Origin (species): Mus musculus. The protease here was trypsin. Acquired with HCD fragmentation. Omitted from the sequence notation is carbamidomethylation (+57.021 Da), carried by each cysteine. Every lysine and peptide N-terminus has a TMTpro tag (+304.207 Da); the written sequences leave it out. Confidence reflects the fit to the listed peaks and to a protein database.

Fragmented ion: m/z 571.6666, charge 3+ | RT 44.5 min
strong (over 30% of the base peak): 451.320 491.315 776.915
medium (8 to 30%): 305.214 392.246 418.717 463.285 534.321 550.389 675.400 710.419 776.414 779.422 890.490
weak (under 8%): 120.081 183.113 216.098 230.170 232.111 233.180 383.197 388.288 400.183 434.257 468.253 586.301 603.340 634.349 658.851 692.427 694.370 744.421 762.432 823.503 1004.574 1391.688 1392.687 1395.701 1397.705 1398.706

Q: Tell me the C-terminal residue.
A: Lysine, written K.

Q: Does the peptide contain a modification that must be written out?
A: No, none.

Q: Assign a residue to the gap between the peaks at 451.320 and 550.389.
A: The difference is 99.069, which corresponds to valine (V), residue mass 99.068.

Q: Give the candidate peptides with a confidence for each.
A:
1) SVPSSQLCVK | almost certain

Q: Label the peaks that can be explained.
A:
y1+: 451.320
b2+: 491.315
y3+: 710.419
y2+: 550.389
b6+: 890.490
b4+: 675.400
b1+: 392.246
cleaved tag: 305.214
y4+: 823.503
b5+: 762.432
int(SQ): 216.098
int(PSSQ): 400.183
b5-H2O+: 744.421

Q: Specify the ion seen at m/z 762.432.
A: The ion b5+ gives the peak at m/z 762.432; it corresponds to the first 5 residues (SVPSS), charge 1+.